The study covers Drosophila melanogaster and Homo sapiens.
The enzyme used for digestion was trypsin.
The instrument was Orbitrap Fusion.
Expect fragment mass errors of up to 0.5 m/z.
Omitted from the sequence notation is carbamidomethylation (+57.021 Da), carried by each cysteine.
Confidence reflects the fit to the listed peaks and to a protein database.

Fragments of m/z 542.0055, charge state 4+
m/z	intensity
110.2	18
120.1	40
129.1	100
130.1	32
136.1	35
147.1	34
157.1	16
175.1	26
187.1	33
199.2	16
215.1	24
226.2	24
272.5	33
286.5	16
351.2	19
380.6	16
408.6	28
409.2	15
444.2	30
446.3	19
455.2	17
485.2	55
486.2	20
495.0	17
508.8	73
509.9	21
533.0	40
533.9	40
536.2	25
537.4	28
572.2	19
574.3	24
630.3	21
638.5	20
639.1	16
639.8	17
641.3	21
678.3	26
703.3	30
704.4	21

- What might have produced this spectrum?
  YRDHEDAEMEEFKPQIK (secure, 99%)

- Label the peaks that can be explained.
  y1 at 147.1 | y4 at 485.2 | y10^2 at 639.8 | b4 at 572.2 | b5^2 at 351.2 | b6^2 at 408.6 | b7^2 at 444.2 | b8^2 at 508.8 | b9^2 at 574.3 | b10^2 at 639.1 | b11^2 at 703.3 | y1-H2O at 129.1 | Imm-H at 110.2 | Imm-F at 120.1 | Imm-Y at 136.1 | y4+i at 486.2

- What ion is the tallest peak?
  The signal at m/z 129.1 is annotated y1-H2O: the last residue (K), charge 1+ after loss of water.

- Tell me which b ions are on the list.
  b4, b5, b6, b7, b8, b9, b10 and b11.

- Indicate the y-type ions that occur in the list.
  y1, y4 and y10.